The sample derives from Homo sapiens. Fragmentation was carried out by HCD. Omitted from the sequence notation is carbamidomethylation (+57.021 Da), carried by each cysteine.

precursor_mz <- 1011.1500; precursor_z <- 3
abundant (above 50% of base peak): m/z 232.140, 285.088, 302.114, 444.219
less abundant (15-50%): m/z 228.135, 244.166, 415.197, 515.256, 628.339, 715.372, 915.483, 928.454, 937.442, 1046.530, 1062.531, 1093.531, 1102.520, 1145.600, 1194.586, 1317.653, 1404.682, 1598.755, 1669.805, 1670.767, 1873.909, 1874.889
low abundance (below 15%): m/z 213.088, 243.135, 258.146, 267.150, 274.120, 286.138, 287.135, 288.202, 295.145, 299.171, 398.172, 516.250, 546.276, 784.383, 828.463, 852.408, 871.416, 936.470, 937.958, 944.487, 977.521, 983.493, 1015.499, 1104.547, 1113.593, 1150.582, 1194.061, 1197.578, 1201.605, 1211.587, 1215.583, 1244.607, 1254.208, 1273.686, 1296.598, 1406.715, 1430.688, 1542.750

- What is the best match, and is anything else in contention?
  1. WDIETGQQTVGFAGHSGDVMSLSLAPDGR (almost certain)

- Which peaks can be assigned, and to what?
  213.088: internal PD | 232.140: y2 | 243.135: internal IE | 258.146: internal TVG | 274.120: a2 | 287.135: internal TGQ | 302.114: b2 | 415.197: b3 | 444.219: y4 | 515.256: y5 | 628.339: y6 | 715.372: y7 | 828.463: y8 | 915.483: y9 | 928.454: y19-H2O^2 | 937.442: y19^2 | 1046.530: y10 | 1145.600: y11 | 1194.061: y24^2 | 1215.583: b11 | 1244.607: y25^2 | 1317.653: y13 | 1404.682: y14 | 1598.755: y16 | 1669.805: y17 | 1873.909: y19

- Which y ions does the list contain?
  y2, y4, y5, y6, y7, y8, y9, y10, y11, y13, y14, y16, y17, y19, y24 and y25.

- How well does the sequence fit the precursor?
  theoretical_mz=1011.1453; error=+4.6 ppm.